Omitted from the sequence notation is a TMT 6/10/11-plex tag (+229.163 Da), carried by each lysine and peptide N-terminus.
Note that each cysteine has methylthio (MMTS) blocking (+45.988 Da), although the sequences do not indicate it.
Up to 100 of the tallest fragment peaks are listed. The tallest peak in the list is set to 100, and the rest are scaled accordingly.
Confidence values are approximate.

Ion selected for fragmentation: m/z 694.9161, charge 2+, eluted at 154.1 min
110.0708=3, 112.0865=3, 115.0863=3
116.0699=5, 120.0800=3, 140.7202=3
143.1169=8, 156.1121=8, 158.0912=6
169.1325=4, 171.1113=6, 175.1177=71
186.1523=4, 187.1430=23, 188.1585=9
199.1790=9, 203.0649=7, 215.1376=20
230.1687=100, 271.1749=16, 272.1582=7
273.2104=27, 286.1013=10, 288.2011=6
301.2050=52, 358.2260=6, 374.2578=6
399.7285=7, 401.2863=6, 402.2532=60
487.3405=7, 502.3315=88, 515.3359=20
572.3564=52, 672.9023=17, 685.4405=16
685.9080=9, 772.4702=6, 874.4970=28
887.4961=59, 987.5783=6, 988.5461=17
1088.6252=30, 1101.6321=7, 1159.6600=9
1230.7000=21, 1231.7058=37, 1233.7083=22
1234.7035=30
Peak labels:
mz,ion
175.1177,y1
288.2011,y2
401.2863,y3
502.3315,y4
874.4970,y8
987.5783,y9
1088.6252,y10
301.2050,b1
402.2532,b2
515.3359,b3
572.3564,b4
685.4405,b5
772.4702,b6
887.4961,b7
988.5461,b8
1101.6321,b9
158.0912,y1-NH3
271.1749,y2-NH3
273.2104,a1
374.2578,a2
487.3405,a3
685.9080,p-H2O++
143.1169,LG-CO internal
171.1113,LG internal
187.1430,TL-CO internal
203.0649,SD internal
215.1376,TL internal
272.1582,TLG internal
112.0865,imm(R-NH3)
230.1687,whole tag
Peptide: ATLGISDTLIR (confidence 0.99)
Modifications: only the fixed ones
Chemical formula: C58[13C]4H110N15[15N]O19
Calculated monoisotopic mass: 1387.8238 Da
Precursor mass error: -4.4 ppm
Backbone bonds with an ion: 10 of 10
Protein: Cystathionine gamma-lyase (Cth, P18757)
Species: Rattus norvegicus
Measured neutral mass: 1387.818 Da
Order not shown by the fragments: none

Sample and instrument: Species listed for the study: Mus musculus and Rattus norvegicus. enzyme=trypsin. The instrument used was Q Exactive HF.